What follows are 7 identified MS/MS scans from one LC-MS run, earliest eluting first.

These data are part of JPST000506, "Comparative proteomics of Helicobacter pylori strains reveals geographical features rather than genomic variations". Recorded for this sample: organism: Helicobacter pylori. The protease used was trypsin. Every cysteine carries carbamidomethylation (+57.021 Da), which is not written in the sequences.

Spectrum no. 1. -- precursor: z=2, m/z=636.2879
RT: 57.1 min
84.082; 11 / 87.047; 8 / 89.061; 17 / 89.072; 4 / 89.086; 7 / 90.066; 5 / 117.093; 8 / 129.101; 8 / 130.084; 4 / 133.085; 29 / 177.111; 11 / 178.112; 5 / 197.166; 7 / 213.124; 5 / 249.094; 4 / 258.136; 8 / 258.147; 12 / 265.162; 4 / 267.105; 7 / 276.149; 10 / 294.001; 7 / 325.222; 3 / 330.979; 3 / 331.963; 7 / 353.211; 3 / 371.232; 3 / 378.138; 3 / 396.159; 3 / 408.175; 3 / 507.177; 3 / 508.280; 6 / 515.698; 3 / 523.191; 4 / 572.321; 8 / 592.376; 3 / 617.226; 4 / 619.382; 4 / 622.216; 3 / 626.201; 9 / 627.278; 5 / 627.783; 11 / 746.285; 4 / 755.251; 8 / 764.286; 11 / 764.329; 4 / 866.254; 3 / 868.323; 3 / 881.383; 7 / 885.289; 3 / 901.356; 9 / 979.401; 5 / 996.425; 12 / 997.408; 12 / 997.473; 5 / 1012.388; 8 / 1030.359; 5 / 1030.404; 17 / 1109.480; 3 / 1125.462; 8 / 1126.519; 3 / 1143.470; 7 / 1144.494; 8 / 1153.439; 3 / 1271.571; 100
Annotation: 129.101 [y1-H2O] | 130.084 [y1-NH3] | 258.147 [y2-H2O] | 276.149 [y2] | 353.211 [b3-H2O] | 371.232 [b3] | 507.177 [y8-NH3++] | 508.280 [b4] | 515.698 [y8++] | 617.226 [y5-H2O] | 627.278 [parent-H2O++] | 627.783 [parent-NH3++] | 746.285 [y6-H2O] | 764.286 [y6] | 881.383 [b7] | 901.356 [y7] | 979.401 [b8-NH3] | 996.425 [b8] | 1012.388 [y8-H2O] | 1030.404 [y8] | 1125.462 [b9] | 1143.470 [y9] | 1271.571 [parent]
Possible identities:
#1 KIEHEEDDEK - 99%
Mods: none | Error: -5.1 ppm | Intensity explained: 51% | Cleavages seen: 7 of 9

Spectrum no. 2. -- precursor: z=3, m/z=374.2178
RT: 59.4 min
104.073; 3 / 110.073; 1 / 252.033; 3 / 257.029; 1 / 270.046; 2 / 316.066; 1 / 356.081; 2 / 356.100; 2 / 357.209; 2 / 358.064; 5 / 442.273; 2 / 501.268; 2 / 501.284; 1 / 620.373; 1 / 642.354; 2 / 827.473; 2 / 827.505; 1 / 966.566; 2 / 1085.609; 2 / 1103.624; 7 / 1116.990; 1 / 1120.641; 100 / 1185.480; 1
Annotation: 110.073 [H immonium] | 501.284 [y4] | 620.373 [b5] | 827.473 [y7] | 966.566 [y8-NH3] | 1120.641 [parent]
Possible identities:
#1 HRGIRPQTR - 90%
Mods: none | Error: -5.2 ppm | Intensity explained: 73% | Cleavages seen: 2 of 8 | Species: Helicobacter pylori

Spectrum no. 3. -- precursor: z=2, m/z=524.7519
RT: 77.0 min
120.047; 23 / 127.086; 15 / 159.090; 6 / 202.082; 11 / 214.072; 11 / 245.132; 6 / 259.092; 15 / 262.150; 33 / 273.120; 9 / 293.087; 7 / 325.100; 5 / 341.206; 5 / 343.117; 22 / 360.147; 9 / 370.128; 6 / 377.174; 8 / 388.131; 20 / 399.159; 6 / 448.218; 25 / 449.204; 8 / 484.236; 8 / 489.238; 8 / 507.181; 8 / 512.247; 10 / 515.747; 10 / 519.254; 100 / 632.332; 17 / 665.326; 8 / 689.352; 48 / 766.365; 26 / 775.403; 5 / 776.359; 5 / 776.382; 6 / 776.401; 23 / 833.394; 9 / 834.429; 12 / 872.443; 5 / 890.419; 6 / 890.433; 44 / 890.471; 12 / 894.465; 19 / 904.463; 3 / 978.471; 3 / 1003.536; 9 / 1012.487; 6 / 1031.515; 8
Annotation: 202.082 [int SGG] | 262.150 [y2] | 273.120 [b4] | 360.147 [b5] | 377.174 [y3] | 399.159 [b6-H2O] | 448.218 [y4] | 489.238 [y11++] | 512.247 [b7-H2O] | 515.747 [parent-H2O++] | 519.254 [y5] | 632.332 [y6] | 689.352 [y7] | 776.382 [y8] | 890.433 [y10]
Possible identities:
#1 ASGGSGIAADSR - 99%
Mods: none | Error: -5.0 ppm | Intensity explained: 51% | Cleavages seen: 9 of 11

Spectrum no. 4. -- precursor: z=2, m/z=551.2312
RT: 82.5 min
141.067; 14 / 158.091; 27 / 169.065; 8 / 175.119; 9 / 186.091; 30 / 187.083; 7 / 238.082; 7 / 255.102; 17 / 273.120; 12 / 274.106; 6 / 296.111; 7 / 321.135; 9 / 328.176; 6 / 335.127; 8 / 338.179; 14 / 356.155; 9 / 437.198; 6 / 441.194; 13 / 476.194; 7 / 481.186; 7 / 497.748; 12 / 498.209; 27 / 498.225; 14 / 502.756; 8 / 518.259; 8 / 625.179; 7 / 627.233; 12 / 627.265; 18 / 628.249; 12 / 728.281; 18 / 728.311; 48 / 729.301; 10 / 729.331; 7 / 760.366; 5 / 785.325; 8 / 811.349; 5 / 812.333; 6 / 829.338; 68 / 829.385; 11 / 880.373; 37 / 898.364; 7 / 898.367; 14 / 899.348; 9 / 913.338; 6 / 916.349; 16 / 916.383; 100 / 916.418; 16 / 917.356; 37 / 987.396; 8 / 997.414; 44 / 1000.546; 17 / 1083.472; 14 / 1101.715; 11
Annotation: 158.091 [a2] | 175.119 [y1] | 186.091 [b2] | 273.120 [b3] | 338.179 [y2] | 356.155 [b4-H2O] | 481.186 [y3-NH3] | 498.209 [y3] | 627.265 [y4] | 728.311 [y5] | 811.349 [y6-H2O] | 812.333 [y6-NH3] | 829.338 [y6] | 898.367 [y7-H2O] | 899.348 [y7-NH3] | 916.383 [y7]
Possible identities:
#1 NASTTECYR - 99%
Mods: only the fixed ones | Error: -7.1 ppm | Intensity explained: 47% | Cleavages seen: 7 of 8 | Species: Helicobacter pylori

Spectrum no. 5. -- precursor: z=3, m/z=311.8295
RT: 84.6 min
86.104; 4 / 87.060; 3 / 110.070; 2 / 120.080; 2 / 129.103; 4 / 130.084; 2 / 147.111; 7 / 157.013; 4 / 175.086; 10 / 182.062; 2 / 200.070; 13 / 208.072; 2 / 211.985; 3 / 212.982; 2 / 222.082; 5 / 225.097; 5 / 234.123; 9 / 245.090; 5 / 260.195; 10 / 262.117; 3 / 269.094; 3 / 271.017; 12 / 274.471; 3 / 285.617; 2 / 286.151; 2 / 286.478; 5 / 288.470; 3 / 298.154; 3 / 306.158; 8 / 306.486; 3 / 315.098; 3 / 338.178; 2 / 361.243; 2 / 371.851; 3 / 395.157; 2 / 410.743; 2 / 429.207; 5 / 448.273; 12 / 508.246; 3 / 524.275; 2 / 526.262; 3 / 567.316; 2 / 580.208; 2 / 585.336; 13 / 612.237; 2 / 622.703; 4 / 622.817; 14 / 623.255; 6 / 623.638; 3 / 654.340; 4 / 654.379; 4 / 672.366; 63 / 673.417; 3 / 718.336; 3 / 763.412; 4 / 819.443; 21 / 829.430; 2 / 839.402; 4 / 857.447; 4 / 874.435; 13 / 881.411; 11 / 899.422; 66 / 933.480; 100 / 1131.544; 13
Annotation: 110.070 [H immonium] | 120.080 [F immonium] | 129.103 [y1-H2O] | 130.084 [y1-NH3] | 147.111 [y1] | 234.123 [a2] | 245.090 [b2-NH3] | 260.195 [y2] | 262.117 [b2] | 306.158 [parent-NH3+++] | 361.243 [y3] | 448.273 [y4] | 567.316 [y5-H2O] | 585.336 [y5] | 672.366 [y6] | 819.443 [y7] | 933.480 [parent]
Possible identities:
#1 NFSHSTIK - 99%
Mods: none | Error: -5.2 ppm | Intensity explained: 49% | Cleavages seen: 7 of 7 | Species: Helicobacter pylori

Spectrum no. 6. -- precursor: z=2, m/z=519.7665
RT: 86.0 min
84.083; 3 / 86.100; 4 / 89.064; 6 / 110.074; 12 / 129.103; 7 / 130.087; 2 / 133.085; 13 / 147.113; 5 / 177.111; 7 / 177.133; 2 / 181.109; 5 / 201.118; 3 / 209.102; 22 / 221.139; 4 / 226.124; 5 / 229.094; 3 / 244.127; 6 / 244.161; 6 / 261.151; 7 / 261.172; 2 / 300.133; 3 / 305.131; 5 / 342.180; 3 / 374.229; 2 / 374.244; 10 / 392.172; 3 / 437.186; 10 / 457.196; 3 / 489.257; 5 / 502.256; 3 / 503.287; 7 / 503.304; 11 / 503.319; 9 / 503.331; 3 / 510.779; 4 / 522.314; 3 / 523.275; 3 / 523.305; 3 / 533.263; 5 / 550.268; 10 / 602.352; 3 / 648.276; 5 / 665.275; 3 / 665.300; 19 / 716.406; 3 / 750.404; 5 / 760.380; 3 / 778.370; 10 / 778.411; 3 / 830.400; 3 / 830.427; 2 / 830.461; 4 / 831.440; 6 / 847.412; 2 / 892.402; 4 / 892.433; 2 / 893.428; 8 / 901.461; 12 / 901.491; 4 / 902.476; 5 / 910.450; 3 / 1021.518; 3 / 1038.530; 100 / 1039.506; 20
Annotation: 110.074 [H immonium] | 129.103 [y1-H2O] | 130.087 [y1-NH3] | 147.113 [y1] | 181.109 [a2] | 209.102 [b2] | 244.127 [y2-NH3] | 261.151 [y2] | 305.131 [b3-H2O] | 374.244 [y3] | 437.186 [b4] | 489.257 [y4] | 550.268 [b5] | 602.352 [y5] | 648.276 [b6-NH3] | 665.300 [b6] | 716.406 [y6] | 760.380 [b7-H2O] | 778.370 [b7] | 830.427 [y7] | 892.433 [b8] | 901.461 [y8] | 1038.530 [parent]
Possible identities:
#1 HANNIDLNK - 99%
Mods: none | Error: -6.7 ppm | Intensity explained: 57% | Cleavages seen: 8 of 8

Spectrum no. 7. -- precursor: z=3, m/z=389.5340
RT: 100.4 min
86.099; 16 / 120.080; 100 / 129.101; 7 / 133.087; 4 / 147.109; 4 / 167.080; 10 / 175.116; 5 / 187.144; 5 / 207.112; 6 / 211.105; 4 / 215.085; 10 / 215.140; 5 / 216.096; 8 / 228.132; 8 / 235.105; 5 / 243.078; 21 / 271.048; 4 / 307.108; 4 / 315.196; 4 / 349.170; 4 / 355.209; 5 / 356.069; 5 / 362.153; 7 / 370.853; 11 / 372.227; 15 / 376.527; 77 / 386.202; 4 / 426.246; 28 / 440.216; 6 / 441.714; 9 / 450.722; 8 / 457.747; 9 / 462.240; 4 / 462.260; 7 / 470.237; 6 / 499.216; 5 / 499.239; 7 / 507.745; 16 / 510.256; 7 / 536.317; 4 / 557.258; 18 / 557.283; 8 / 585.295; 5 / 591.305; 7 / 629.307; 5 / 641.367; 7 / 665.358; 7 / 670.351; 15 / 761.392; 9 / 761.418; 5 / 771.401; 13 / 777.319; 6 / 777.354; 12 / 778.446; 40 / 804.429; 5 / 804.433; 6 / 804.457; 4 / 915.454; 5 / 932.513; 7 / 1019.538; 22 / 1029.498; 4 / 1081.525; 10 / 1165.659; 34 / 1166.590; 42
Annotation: 120.080 [F immonium] | 175.116 [y1] | 207.112 [a2] | 235.105 [b2] | 426.246 [y4] | 457.747 [y8-H2O++] | 641.367 [y6] | 804.433 [y7] | 915.454 [y8-NH3] | 932.513 [y8] | 1019.538 [y9] | 1166.590 [parent]
Possible identities:
#1 FSQYSKPGPR - 98%
Mods: none | Error: -6.7 ppm | Intensity explained: 32% | Cleavages seen: 6 of 9 | Species: Helicobacter pylori